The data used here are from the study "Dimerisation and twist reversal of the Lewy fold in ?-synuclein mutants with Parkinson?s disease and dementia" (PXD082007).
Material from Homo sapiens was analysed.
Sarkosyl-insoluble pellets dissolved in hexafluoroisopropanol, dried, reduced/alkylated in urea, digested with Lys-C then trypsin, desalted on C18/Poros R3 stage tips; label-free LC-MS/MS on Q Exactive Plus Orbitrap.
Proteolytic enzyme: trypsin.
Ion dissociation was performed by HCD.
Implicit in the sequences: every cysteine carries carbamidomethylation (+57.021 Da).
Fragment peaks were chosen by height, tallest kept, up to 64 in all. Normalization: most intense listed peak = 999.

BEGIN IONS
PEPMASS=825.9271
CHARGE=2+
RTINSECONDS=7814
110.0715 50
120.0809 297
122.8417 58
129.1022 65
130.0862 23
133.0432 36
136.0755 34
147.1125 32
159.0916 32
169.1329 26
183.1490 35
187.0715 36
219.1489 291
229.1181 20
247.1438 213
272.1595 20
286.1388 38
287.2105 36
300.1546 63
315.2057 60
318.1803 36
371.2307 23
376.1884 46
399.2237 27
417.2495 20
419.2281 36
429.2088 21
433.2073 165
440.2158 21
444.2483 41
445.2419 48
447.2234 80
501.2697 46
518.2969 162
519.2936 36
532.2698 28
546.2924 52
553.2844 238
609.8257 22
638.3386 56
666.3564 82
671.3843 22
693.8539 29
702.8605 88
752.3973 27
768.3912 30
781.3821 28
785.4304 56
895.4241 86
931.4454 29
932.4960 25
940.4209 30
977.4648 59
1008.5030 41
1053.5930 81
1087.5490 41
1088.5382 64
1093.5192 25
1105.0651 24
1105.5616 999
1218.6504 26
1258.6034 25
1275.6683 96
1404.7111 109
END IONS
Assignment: FVEGLPINDFSREK 99%
Modifications: none
Formula: C75H115N19O23
Matched intensity: 76%
Backbone bonds with an ion: 11 of 13
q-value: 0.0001
Protein: Malate dehydrogenase, cytoplasmic (MDH1, P40925)
Protein positions: 299-312
Species: Homo sapiens
Observed mass: 1649.840 Da
Marked peaks: 147.11 y1 | 519.29 y4 | 666.36 y5 | 781.38 y6 | 895.42 y7 | 1008.50 y8 | 1105.56 y9 | 553.28 y9^2 | 1218.65 y10 | 609.83 y10^2 | 1275.67 y11 | 638.34 y11^2 | 1404.71 y12 | 702.86 y12^2 | 752.40 y13^2 | 247.14 b2 | 376.19 b3 | 433.21 b4 | 546.29 b5 | 129.10 y1-H2O | 130.09 y1-NH3 | 1087.55 y9-H2O | 1088.54 y9-NH3 | 693.85 y12-H2O^2 | 219.15 a2 | 518.30 a5 | 187.07 int(EG) | 229.12 int(VE) | 286.14 int(VEG) | 300.15 int(EGL) | 399.22 int(VEGL) | 440.22 int(PIND) | 120.08 imm F